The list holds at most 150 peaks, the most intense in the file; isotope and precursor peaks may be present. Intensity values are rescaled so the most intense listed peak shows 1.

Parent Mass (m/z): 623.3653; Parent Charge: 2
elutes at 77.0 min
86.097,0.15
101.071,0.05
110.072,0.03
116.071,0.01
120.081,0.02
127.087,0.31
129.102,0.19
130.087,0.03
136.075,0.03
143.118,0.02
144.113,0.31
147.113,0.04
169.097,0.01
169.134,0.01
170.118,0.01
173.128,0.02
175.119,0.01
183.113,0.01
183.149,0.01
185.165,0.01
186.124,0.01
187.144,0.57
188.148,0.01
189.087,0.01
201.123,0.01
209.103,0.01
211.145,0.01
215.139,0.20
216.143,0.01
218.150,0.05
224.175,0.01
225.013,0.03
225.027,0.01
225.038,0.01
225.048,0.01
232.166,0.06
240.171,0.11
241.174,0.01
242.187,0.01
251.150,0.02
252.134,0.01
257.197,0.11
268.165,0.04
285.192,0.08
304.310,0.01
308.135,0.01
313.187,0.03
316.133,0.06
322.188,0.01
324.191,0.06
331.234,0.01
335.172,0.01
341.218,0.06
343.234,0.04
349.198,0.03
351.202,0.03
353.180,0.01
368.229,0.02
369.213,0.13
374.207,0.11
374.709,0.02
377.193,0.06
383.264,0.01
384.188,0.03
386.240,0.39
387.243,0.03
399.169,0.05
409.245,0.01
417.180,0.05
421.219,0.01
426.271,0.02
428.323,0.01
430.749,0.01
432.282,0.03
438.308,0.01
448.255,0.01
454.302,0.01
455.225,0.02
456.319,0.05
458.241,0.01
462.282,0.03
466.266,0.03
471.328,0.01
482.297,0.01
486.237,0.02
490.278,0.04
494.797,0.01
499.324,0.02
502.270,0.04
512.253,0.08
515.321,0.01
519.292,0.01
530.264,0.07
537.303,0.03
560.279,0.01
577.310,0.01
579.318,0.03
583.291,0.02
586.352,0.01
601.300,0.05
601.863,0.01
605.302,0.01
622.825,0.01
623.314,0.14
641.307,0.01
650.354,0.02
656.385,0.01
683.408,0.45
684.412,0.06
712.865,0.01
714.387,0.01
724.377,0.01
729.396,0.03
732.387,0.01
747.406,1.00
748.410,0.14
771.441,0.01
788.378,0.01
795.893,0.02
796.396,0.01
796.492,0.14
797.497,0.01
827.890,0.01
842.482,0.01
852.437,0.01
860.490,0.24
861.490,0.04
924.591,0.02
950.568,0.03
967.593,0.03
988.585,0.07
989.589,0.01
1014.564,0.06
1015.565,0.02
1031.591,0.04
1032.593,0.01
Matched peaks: y1 +K (147.11), y2 +A (218.15), y3 +I (331.23), y4 +T (432.28), y5 +M[+15.9949] (579.32), y6 +A (650.35), y7 +P (747.41), y7 2+ (374.21), y8 +I (860.49), y8 2+ (430.75), y9 +K[+43.0058] (1031.59), b2 +TL (215.14), b3 +K[+43.0058] (386.24), b4 +I (499.32), y1-H2O (129.10), y1-NH3 (130.09), y2-NH3 (201.12), y5-CH4SO (515.32), y6-CH4SO (586.35), y7-CH4SO (683.41), y7-H2O (729.40), y8-CH4SO (796.49), y8-H2O (842.48), y9-CH4SO (967.59), y9-NH3 (1014.56), b3-H2O (368.23), b3-NH3 (369.21), b4-NH3 (482.30), a2 (187.14), a4 (471.33), int PA (169.10), int IP-CO (183.15), int IP (211.15), int LK[+43.0058]-CO (257.20), int LK[+43.0058] (285.19), int PAM[+15.9949] (316.13), int PAM[+15.9949]T (417.18), int PAM[+15.9949]TI (530.26), int PAM[+15.9949]TIA (601.30), Imm-L/I (86.10), a2 M+1 (188.15), b2 M+1 (216.14), y7 2+ M+1 (374.71), b3 M+1 (387.24), y7-CH4SO M+1 (684.41), y7 M+1 (748.41), y8-CH4SO M+1 (797.50), y8 M+1 (861.49), y9-NH3 M+1 (1015.57), y9 M+1 (1032.59)
Likeliest peptide: TLK[+43.0058]IPAM[+15.9949]TIAK
Confidence: fairly confident
Mods: carbamylation on K3 and oxidation on M7 | Chemical formula: C55H100N14O16S | Precursor mass error: -0.2 ppm | Cleavages seen: 9 of 10 | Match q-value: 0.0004 | Taxon: Homo sapiens | Neutral mass: 1244.716 Da

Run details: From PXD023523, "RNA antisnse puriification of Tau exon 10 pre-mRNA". The sample is from Homo sapiens. The sample: strain: SH-SY5Y; material: cells; genotype: stably expressing Tau minigene; treatment: Tau minigene pre-mRNA probe pull-down; extract: RNA antisense purification after UV crosslinking. Proteins were proteolysed with trypsin. Peptides were fragmented with HCD and the spectra were recorded on Q Exactive HF.